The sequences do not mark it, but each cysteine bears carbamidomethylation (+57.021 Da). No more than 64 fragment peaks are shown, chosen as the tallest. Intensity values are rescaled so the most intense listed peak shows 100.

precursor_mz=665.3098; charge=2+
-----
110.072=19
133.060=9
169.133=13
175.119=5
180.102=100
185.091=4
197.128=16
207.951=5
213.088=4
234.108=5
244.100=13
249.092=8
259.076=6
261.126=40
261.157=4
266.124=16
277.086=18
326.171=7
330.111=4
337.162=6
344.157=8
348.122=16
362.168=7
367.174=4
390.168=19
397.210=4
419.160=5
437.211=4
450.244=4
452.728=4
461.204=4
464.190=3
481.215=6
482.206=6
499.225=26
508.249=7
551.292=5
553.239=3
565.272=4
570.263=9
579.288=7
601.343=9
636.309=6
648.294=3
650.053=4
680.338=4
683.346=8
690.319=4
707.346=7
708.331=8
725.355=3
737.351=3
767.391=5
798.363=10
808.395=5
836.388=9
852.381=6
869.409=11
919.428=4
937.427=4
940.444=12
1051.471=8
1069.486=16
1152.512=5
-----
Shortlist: {"IM(ox)EAADLAHQTN": "99%"}
Modifications: oxidation on M2
Formula: C54H88N16O21S
Measured neutral mass: 1328.605 Da
Termini: one end was not made by the enzyme
Order not fixed by the main ion series: I1-M2, A5-D6
Fragment matches: 133.060 y1, 234.108 y2, 362.168 y3, 499.225 y4, 570.263 y5, 683.346 y6, 869.409 y8, 940.444 y9, 1069.486 y10, 261.126 b2, 390.168 b3, 461.204 b4, 344.157 y3-H2O, 481.215 y4-H2O, 553.239 y5-NH3, 852.381 y8-NH3, 1051.471 y10-H2O, 197.128 b2-CH4SO, 326.171 b3-CH4SO, 397.210 b4-CH4SO, 767.391 b8-CH4SO, 330.111 internal M(ox)EA-H2O, 337.162 internal AHQ, 348.122 internal M(ox)EA, 367.174 internal HQT, 419.160 internal M(ox)EAA, 437.211 internal DLAH, 450.244 internal LAHQ, 110.072 immonium H

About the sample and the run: Enzyme: trypsin. The mass spectrometer used was Q Exactive, with HCD as the fragmentation method.